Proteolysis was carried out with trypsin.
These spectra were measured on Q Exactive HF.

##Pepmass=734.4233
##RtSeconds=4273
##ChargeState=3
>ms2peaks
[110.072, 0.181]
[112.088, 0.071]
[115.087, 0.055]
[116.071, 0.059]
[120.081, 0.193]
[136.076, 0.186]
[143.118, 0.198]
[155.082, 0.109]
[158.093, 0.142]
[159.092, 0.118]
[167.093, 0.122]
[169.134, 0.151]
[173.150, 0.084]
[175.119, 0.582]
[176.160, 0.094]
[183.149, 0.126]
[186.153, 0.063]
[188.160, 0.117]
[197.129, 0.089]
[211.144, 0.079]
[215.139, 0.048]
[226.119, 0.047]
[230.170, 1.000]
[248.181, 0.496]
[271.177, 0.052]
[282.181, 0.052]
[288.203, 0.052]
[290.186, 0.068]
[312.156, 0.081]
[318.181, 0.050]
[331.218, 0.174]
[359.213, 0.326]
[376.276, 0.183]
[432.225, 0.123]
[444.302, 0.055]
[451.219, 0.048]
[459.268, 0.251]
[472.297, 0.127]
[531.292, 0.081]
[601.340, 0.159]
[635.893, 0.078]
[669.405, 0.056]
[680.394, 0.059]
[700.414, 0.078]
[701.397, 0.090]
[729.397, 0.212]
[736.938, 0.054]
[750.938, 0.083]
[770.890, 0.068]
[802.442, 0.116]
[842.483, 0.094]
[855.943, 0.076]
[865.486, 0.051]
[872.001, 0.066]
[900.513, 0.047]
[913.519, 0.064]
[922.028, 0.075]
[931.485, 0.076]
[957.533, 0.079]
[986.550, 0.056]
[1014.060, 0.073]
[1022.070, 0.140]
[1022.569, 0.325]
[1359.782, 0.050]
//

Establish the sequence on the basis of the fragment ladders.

The precursor, m/z 734.4233 with charge state 3+, has neutral mass 2200.248 Da.

y series, read from the C-terminus, beginning at water plus a proton (19.018):
y1 175.119: +156.101 = R
y2 288.203: +113.084 = L/I
y4 459.268: +171.065 = possibly G + N (order not shown)
y6 701.397: +242.129 = possibly E + L/I (order not shown)
y7 802.442: +101.045 = T
y8 931.485: +129.043 = E
y10 1359.782: +428.297 = possibly A + K(+229.16) (order not shown)
How far from the last y ion to MH+? 841.47 = a gap of unknown composition

Stepping through the b ions from the N-terminus, beginning from a proton (1.007):
b1 359.213: +358.206 = E with the terminal +229.16
b2 472.297: +113.084 = L/I
b3 601.340: +129.043 = E
b4 729.397: +128.057 = Q
b5 842.483: +113.086 = L/I
b6 913.519: +71.036 = A

The complement of y 931.485 lies 357.26 from b 913.519: K(+229.16)

These steps get as far as [TMT6plex]-ELEQLAK[TMT6plex]ET[242.129][171.065]LR, leaving the gaps open. L = Leu or Ile.

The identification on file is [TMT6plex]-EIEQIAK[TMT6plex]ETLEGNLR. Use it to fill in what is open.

LE accounts for the 242.129 gap (calc. 242.127).
GN accounts for the 171.065 gap (calc. 171.064).
Total: 2200.247 Da calculated, 2200.248 Da from the precursor.

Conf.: near certain, 99%
Peaks accounted for:
mz,ion
175.12,y1
288.20,y2
459.27,y4
701.40,y6
802.44,y7
931.49,y8
1359.78,y10
680.39,y10^2
736.94,y11^2
865.49,y13^2
922.03,y14^2
359.21,b1
472.30,b2
601.34,b3
729.40,b4
842.48,b5
913.52,b6
635.89,b7^2
700.41,b8^2
750.94,b9^2
872.00,b11^2
900.51,b12^2
957.53,b13^2
158.09,y1-17
271.18,y2-17
331.22,a1
444.30,a2
112.09,imm. R-17
230.17,intact tag